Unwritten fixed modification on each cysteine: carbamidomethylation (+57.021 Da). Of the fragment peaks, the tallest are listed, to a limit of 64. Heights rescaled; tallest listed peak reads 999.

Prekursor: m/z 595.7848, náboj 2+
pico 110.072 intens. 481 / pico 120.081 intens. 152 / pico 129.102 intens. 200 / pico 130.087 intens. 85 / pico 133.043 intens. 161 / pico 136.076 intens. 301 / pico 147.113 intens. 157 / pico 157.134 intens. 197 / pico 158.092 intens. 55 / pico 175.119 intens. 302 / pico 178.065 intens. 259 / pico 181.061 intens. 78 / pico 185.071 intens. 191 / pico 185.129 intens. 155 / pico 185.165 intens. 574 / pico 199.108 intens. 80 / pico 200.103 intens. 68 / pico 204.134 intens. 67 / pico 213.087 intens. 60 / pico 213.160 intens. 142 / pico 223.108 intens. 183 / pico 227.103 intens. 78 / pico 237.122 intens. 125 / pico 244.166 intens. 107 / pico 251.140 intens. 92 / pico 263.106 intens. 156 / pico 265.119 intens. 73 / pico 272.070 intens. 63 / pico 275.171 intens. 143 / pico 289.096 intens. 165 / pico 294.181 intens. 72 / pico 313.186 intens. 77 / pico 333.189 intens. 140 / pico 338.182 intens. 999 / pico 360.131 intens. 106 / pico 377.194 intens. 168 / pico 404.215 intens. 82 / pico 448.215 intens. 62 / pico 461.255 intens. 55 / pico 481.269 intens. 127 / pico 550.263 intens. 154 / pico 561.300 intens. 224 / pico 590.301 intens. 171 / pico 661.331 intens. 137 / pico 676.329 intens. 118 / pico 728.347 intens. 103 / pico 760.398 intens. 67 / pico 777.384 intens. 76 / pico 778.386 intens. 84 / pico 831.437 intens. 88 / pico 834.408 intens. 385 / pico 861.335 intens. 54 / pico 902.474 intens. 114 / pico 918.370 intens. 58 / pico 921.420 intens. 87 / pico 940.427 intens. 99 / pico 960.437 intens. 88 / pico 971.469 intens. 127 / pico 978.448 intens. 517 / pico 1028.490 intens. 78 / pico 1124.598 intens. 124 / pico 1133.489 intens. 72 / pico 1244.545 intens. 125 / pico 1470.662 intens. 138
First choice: CQAAVAWEAGK
Confidence in the match: 99%
PTMs: only the fixed ones; Mass error: +0.0 ppm; Cleavages seen: 8 of 10; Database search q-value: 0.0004; Precursor neutral mass: 1189.555 Da; Order not fixed by the main ion series: C1-Q2, A6-W7
Matched peaks:
* 129.102 = y1-18
* 289.096 = b2
* 133.043 = a1
* 147.113 = y1
* 275.171 = y3
* 661.331 = y6
* 902.474 = y9
* 360.131 = b3
* 831.437 = y8
* 130.087 = y1-17
* 404.215 = y4
* 204.134 = y2
* 760.398 = y7
* 272.070 = b2-17

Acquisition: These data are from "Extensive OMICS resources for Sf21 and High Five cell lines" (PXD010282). Species in the dataset: Spodoptera frugiperda and Trichoplusia ni. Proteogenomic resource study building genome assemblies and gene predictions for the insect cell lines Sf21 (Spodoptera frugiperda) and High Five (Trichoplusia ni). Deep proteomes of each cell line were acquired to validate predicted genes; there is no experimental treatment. The sample: strain: Sf21; material: cells; extract: tryptic peptides, high pH reversed-phase prefractionated; method: MaxQuant Andromeda peak list, HCD FTMS. Proteins were digested with trypsin. Where isotope peaks gave a fragment's charge, it was converted to its singly charged m/z.